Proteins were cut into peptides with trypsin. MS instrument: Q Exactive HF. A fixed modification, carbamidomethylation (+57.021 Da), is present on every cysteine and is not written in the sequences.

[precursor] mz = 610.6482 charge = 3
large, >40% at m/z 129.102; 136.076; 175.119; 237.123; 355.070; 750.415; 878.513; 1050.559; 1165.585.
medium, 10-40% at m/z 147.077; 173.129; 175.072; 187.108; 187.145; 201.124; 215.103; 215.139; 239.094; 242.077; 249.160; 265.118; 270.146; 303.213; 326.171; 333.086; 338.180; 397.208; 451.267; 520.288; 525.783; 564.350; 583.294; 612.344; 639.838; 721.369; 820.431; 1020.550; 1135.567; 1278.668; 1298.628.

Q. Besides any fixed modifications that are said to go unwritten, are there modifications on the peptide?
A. No modification to report.

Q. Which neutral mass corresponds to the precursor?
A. 1828.923 Da. Working: subtract the proton mass 1.00728 from the m/z, then multiply by 3.

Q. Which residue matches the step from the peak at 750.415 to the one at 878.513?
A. Gap of 128.098 observed, consistent with residue mass 128.095 for lysine (K).

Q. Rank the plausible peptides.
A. SSITYIDGDKGELLYR
How sure: 99%

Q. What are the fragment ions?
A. y1 175.119, y2 338.180, y3 451.267, y4 564.350, y6 750.415, y7 878.513, y9 1050.559, y9++ 525.783, y10 1165.585, y10++ 583.294, y11 1278.668, y11++ 639.838, y12++ 721.369, b2 175.072, b3-H2O 270.146, a2 147.077, int SI-CO 173.129, int IT-CO 187.145, int SI 201.124, int IT 215.139, int TY-CO 237.123, int TY 265.118, Imm-Y 136.076